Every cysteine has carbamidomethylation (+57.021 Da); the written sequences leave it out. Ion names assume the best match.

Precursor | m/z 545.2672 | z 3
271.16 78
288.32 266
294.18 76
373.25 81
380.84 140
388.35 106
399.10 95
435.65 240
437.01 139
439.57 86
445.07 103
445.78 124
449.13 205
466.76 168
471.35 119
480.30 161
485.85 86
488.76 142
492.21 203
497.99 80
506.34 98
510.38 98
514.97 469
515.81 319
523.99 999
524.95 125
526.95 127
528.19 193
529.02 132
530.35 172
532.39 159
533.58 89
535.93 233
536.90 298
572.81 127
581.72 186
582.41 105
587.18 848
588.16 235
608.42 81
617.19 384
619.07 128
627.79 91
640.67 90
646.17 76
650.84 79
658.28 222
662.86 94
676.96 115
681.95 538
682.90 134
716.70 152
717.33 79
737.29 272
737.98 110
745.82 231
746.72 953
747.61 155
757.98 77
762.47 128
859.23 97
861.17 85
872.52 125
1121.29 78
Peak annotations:
- 587.18: y(5)
- 294.18: y(5)²⁺
- 658.28: y(6)
- 373.25: y(7)²⁺
- 859.23: y(8)
- 581.72: y(10)²⁺
- 617.19: y(11)²⁺
- 681.95: y(12)²⁺
- 746.72: y(13)²⁺
- 497.99: y(13)³⁺
- 619.07: b(6)
- 445.07: b(8)²⁺
- 488.76: b(9)²⁺
- 523.99: b(10)²⁺
- 388.35: b(7)²⁺ or y(10)³⁺
- 572.81: b(11)²⁺ or y(10)-H2O²⁺
- 588.16: y(5) 13C
Sequence: AAEEAFRNSAPDVEK - 99%
Calculated monoisotopic mass: 1632.7744 Da
Intensity explained: 43%
Bonds covered: 9 of 14
From protein: Aminotransferase (C8U37_11723, A0A2T5IF34)
Position in protein: 273-287
Organism: Trichococcus patagoniensis
Neutral mass: 1632.780 Da
Stretches of unproven order: P11-K15

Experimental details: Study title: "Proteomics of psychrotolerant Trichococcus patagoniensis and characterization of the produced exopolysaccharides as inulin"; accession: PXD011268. The analysed material came from Trichococcus patagoniensis. Sample conditions: strain: DSM 18806T; material: cells; treatment: growth at 30 °C; extract: French press lysate, in-gel tryptic digest; fraction: gel slice c. Protease used: trypsin. For these measurements the instrument was LTQ Orbitrap and fragmentation was done by CID. Fragment tolerance: 0.5 m/z.